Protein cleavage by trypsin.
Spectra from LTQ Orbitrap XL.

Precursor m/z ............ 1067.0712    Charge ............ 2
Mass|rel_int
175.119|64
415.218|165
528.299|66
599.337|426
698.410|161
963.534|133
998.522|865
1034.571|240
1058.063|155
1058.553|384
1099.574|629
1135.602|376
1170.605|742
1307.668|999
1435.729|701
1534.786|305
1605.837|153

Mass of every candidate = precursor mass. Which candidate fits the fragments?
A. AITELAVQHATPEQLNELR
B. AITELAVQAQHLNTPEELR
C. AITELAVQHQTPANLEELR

It's A: AITELAVQHATPEQLNELR.

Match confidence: 0.99
Assignments:
175.119  y(1)
415.218  b(4)
528.299  b(5)
599.337  b(6)
698.410  b(7)
963.534  b(9)
998.522  y(8)
1034.571  b(10)
1058.063  p-H2O^2
1058.553  p-NH3^2
1099.574  y(9)
1135.602  b(11)
1170.605  y(10)
1307.668  y(11)
1435.729  y(12)
1534.786  y(13)
1605.837  y(14)